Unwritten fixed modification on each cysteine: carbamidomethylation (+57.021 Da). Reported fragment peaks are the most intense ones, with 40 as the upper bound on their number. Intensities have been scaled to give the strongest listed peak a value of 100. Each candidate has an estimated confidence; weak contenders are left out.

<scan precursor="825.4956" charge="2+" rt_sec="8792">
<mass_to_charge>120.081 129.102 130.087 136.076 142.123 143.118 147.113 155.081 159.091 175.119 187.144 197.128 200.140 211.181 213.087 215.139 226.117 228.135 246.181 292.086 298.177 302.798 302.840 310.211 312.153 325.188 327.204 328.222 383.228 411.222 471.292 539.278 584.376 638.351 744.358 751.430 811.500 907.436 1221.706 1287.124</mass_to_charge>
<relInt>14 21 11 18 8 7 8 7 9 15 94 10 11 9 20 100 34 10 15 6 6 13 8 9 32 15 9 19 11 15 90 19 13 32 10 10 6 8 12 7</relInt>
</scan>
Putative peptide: TLLTPDVVQVIPQVK
Confidence in the match: 99%
Formula: C76H132N18O22 | Mass error: +0.2 ppm | Bond coverage: 7 of 14 | Taxon: Proteus mirabilis | Neutral mass: 1648.977 Da | Order taken from the database: T1-L2, T4-V8, Q9-V10, P12-Q13
Explained peaks:
| m/z | ion |
|---|---|
| 215.139 | b2 |
| 187.144 | a2 |
| 471.292 | y4 |
| 226.117 | internal-PQ |
| 312.153 | internal-PDV |
| 638.351 | internal-PDVVQV |
| 129.102 | y1-H2O |
| 213.087 | internal-PD |
| 539.278 | internal-PDVVQ |
| 328.222 | b3 |
| 411.222 | internal-PDVV |
| 325.188 | internal-PQV |
| 246.181 | y2 |
| 584.376 | y5 |
| 200.140 | internal-VQ-CO |
| 130.087 | y1-NH3 |
| 228.135 | internal-VQ |
| 197.128 | b2-H2O |
| 327.204 | internal-VVQ |
| 310.211 | b3-H2O |
| 147.113 | y1 |
| 811.500 | y7 |

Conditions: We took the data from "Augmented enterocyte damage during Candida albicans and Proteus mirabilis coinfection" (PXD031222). Organisms in this study: Candida albicans and Proteus mirabilis HI4320. The proteins underwent trypsin digestion. Instrument used: Q Exactive HF.